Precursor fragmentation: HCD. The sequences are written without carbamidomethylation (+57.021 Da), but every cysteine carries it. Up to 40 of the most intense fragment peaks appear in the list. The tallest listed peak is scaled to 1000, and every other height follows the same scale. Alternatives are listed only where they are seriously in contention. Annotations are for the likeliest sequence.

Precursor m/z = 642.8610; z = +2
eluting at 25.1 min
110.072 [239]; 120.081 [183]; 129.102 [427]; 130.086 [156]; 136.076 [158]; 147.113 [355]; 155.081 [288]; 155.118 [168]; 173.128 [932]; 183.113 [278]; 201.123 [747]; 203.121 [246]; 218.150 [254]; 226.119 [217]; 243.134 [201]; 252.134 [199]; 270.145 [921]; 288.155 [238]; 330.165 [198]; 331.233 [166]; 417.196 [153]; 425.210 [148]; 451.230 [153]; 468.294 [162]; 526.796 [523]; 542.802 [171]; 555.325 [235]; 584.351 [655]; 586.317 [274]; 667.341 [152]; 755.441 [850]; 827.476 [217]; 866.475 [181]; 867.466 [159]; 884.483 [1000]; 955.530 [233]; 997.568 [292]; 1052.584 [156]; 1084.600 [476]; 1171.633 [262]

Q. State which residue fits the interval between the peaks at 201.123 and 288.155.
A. Taking the difference yields 87.032, in agreement with serine (S), residue mass 87.032.

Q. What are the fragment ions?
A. 884.483 = y8; 173.128 = a2; 270.145 = b3-H2O; 755.441 = y7; 201.123 = b2; 1084.600 = y10; 129.102 = y1-H2O; 147.113 = y1; 997.568 = y9; 183.113 = b2-H2O; 586.317 = y11 2+; 1171.633 = y11; 218.150 = y2; 110.072 = imm. H; 288.155 = b3; 555.325 = y5; 243.134 = int LE; 330.165 = int SLE; 866.475 = y8-H2O; 542.802 = y10 2+; 331.233 = y3; 468.294 = y4; 130.086 = y1-NH3; 417.196 = int SSLE

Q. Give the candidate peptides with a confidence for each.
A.
#1 LSSLELSSHLAK (prob. 99%)
Likely co-fragmented peptide: MVPGAGSVPAIQR (2+), giving 584.351 = y5; 827.476 = y8; 955.530 = y10; 1052.584 = y11